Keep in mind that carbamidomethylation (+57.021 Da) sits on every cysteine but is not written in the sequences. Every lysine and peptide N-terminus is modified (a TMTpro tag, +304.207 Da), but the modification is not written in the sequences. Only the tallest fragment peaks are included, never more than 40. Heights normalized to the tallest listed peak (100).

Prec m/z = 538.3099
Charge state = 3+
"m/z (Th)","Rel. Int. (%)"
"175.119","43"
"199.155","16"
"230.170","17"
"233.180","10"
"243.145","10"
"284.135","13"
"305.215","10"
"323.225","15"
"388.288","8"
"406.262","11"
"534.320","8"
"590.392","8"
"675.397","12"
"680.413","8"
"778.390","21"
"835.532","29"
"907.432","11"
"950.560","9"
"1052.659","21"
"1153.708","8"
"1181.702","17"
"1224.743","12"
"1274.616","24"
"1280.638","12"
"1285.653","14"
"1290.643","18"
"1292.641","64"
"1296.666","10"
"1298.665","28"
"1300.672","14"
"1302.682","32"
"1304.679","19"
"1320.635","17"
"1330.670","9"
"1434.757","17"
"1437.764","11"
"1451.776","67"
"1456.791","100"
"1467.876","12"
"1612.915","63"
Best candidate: TQEDEVKR
Estimated confidence: 99%
Lower-ranked matches: n/a
Theoretical neutral mass: 1611.9077 Da
Bond coverage: 6 of 7
Protein match: Sec1 family domain-containing protein 1 (SCFD1, A0A9F2NWK7)
Observed mass: 1611.908 Da
Matched peaks:
| m/z | ion |
|---|---|
| 175.119 | y(1)+ |
| 305.215 | intact tag |
| 406.262 | b(1)+ |
| 534.320 | b(2)+ |
| 590.392 | y(2)-NH3+ |
| 778.390 | b(4)+ |
| 835.532 | y(4)+ |
| 907.432 | b(5)+ |
| 950.560 | y(5)+ |
| 1612.915 | parent+ |

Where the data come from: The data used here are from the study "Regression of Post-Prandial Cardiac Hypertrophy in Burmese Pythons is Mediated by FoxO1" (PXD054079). Derived from Python bivittatus. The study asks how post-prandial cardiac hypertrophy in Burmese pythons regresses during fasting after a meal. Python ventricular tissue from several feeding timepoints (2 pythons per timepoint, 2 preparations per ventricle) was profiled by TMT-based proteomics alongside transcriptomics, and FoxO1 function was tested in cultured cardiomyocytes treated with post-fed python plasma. Experimental condition: material: heart ventricle tissue; mixed: pooled feeding timepoints (TMT multiplex). The peptides result from digestion with trypsin. MS/MS acquired on Q Exactive HF-X. Where isotope peaks gave a fragment's charge, it was converted to its singly charged m/z.